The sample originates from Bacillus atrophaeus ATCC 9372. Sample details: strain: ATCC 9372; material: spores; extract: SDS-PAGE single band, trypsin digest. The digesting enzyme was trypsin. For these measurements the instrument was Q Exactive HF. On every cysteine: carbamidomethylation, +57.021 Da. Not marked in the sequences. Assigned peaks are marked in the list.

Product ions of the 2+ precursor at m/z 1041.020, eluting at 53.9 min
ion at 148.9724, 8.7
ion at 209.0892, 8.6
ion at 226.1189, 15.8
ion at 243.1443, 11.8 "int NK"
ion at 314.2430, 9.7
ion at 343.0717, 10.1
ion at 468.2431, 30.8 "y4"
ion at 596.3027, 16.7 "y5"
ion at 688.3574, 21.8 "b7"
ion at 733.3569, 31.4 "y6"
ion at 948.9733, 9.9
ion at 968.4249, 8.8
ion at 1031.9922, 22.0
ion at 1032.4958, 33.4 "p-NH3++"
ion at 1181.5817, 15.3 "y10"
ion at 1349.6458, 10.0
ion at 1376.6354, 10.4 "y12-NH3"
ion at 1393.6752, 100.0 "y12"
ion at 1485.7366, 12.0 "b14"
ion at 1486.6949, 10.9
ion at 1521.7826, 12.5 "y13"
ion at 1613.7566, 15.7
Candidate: VSASTNKPDTSFIHQSFSK
Conf.: 90%
Alternative assignments: -
Mods: none
Molecular formula: C91H141N25O31
Explained intensity: 69%
Bond coverage: 6 of 18
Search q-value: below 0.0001
Measured neutral mass: 2080.025 Da